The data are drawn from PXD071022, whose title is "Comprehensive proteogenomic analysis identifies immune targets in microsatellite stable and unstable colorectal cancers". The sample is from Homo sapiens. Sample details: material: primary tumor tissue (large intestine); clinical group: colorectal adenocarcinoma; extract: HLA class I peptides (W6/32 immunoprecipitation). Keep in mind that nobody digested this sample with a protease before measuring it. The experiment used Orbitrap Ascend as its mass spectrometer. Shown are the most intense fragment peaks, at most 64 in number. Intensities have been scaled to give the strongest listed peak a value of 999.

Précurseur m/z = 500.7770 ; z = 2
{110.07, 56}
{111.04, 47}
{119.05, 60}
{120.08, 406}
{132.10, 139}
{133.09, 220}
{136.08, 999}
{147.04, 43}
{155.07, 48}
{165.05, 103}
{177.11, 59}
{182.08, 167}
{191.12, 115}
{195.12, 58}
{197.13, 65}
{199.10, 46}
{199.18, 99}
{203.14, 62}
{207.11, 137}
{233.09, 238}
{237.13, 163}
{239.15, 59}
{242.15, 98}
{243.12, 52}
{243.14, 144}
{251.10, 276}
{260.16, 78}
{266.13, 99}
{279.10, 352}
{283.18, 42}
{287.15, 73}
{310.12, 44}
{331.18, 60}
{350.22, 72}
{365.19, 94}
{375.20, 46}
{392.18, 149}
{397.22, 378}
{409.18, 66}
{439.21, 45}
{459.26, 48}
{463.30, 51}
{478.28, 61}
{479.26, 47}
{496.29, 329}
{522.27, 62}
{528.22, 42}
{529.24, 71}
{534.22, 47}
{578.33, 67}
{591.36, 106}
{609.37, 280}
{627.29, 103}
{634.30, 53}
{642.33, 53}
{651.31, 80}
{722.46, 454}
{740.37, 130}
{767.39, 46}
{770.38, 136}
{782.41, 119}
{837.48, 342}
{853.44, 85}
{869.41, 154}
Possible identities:
- YDLIVHQL, 99%
Modifications: none; Theoretical neutral mass: 999.5389 Da; Error: +0.5 ppm; Intensity explained: 55%; Bond coverage: 7 of 7; Protein match: Vacuolar protein sorting-associated protein 26A (VPS26A, O75436)
Labelled peaks:
| m/z | ion |
|---|---|
| 132.10 | y1+ |
| 260.16 | y2+ |
| 397.22 | y3+ |
| 496.29 | y4+ |
| 609.37 | y5+ |
| 722.46 | y6+ |
| 837.48 | y7+ |
| 279.10 | b2+ |
| 392.18 | b3+ |
| 242.15 | y2-H2O+ |
| 243.14 | y2-NH3+ |
| 478.28 | y4-H2O+ |
| 479.26 | y4-NH3+ |
| 251.10 | a2+ |
| 237.13 | internal-VH |
| 266.13 | internal-HQ |
| 350.22 | internal-IVH |
| 365.19 | internal-VHQ |
| 463.30 | internal-LIVH |
| 110.07 | imm H |
| 136.08 | imm Y |